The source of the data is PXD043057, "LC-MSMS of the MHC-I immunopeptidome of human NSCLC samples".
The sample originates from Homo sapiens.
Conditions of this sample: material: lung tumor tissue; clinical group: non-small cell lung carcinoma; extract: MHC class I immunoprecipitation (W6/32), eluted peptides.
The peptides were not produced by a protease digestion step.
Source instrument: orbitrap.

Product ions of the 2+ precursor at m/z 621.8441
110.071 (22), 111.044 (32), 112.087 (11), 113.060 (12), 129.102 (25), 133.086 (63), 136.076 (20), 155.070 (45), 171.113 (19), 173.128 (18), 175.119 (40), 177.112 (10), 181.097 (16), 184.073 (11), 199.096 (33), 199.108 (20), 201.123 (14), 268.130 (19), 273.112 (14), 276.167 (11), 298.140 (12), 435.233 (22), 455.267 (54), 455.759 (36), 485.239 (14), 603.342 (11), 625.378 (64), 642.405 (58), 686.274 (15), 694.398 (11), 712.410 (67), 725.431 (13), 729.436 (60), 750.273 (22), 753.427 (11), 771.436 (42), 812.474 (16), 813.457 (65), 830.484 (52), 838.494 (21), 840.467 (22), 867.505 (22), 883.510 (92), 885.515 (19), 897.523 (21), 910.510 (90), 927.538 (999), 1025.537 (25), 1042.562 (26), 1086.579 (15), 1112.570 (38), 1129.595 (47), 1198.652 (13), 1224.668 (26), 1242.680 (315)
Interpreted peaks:
- y_1 +R, 175.119
- y_2 +T, 276.167
- y_5 +PLR, 642.405
- y_6 +S, 729.436
- y_7 +T, 830.484
- y_8 +P, 927.538
- y_9 +D, 1042.562
- y_10 +S, 1129.595
- b_2 +IS, 201.123
- y_5-NH3, 625.378
- y_6-NH3, 712.410
- y_7-H2O, 812.474
- y_7-NH3, 813.457
- y_8-NH3, 910.510
- y_8-H2O^2, 455.267
- y_8-NH3^2, 455.759
- y_9-NH3, 1025.537
- y_10-NH3, 1112.570
- b_3-H2O, 298.140
- a_2, 173.128
- precursor, 1242.680
- internal PT-CO, 171.113
- internal PT-H2O, 181.097
- internal PT, 199.108
- imm R-NH3, 112.087
Best match: ISDPTSPLRTR
Assignment confidence: almost certain, 99%
Formula: C52H91N17O18
Theoretical neutral mass: 1241.6728 Da
Mass error: +0.7 ppm
Share of listed intensity explained: 75%
Cleavages seen: 8 of 10
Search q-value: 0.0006
From protein: Immunoglobulin J chain (JCHAIN, P01591)
Position in protein: 72-82
Measured neutral mass: 1241.674 Da
Residues whose order the peaks leave open: P7-R9